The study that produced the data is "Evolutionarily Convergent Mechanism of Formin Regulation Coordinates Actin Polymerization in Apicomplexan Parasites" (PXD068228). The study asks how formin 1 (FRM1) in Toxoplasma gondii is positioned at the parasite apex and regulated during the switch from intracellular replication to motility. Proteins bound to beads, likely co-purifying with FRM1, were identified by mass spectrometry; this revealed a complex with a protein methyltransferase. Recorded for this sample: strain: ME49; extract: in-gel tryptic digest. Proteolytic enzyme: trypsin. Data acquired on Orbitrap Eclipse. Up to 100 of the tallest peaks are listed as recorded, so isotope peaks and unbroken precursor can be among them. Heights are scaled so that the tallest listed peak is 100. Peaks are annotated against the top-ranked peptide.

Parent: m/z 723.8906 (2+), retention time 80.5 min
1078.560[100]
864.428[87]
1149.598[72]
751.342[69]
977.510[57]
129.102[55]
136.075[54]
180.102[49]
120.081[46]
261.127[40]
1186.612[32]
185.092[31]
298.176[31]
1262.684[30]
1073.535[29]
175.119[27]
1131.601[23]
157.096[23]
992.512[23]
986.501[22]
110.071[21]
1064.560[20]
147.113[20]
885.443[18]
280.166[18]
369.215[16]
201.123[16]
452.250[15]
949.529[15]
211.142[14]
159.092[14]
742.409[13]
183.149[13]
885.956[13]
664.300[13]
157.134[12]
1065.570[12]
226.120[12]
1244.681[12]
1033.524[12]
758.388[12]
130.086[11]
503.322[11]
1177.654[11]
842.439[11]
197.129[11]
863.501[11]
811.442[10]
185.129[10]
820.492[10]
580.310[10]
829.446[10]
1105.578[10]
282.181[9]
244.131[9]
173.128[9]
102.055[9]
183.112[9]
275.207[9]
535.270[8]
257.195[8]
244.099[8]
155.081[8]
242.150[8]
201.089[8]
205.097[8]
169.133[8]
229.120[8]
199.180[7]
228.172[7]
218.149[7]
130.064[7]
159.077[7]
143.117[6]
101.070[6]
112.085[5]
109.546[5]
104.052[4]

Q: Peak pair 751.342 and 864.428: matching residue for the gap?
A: The difference is 113.086, which corresponds to leucine or isoleucine (L/I), residue mass 113.084.

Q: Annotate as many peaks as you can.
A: [(175.12, "y1"), (535.27, "y4"), (751.34, "y6"), (864.43, "y7"), (977.51, "y8"), (1078.56, "y9"), (1149.60, "y10"), (1262.68, "y11"), (185.09, "b2"), (298.18, "b3"), (369.22, "b4"), (1244.68, "y11-H2O"), (280.17, "b3-H2O"), (452.25, "b5-H2O"), (157.10, "a2"), (157.13, "internal LA-CO"), (173.13, "internal LS-CO"), (183.11, "internal LS-H2O"), (185.13, "internal LA"), (201.12, "internal LS"), (282.18, "internal PLA"), (101.07, "Q immonium"), (102.06, "E immonium"), (104.05, "M immonium")]

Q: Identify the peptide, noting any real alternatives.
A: SPLATLLSEQTMR
ID confidence: 0.90
Further peaks fit a co-eluting peptide: LM[Oxidation]LSTSAFSFQAK/2 at m/z 723.87, with y1 147.11, y2 218.15, b2 261.13, y5 580.31, y9 986.50, y10 1073.54, y11 1186.61